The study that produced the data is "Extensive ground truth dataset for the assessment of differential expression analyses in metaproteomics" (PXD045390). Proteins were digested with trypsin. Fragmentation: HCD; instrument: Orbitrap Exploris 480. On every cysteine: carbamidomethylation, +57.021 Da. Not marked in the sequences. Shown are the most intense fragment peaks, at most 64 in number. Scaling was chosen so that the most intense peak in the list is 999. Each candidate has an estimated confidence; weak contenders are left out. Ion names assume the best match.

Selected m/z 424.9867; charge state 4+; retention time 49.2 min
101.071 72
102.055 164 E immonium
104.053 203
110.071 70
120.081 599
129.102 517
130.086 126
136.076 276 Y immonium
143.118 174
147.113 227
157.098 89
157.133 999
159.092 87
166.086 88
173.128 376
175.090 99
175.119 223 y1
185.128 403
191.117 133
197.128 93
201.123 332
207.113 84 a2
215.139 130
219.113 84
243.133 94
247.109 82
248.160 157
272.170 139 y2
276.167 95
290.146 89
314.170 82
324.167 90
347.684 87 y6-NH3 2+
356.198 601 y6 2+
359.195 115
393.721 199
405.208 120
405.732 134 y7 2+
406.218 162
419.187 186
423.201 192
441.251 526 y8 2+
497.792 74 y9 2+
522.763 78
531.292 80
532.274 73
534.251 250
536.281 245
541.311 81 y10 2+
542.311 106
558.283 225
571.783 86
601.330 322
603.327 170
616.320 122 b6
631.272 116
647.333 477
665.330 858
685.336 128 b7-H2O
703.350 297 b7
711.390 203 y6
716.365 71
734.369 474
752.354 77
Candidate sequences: {"AYRPAGSIAVPGERPR": "confident, 99%"}
Monoisotopic mass: 1695.9169 Da | Precursor error: +0.5 ppm | Explained intensity: 23% | Cleavages seen: 7 of 15 | Protein: NADH-ubiquinone oxidoreductase subunit (RL2085, Q1MHI6) | Residues: 105-120 | Organism: Rhizobium johnstonii | Neutral mass: 1695.918 Da | Cleavage: one end was not made by the enzyme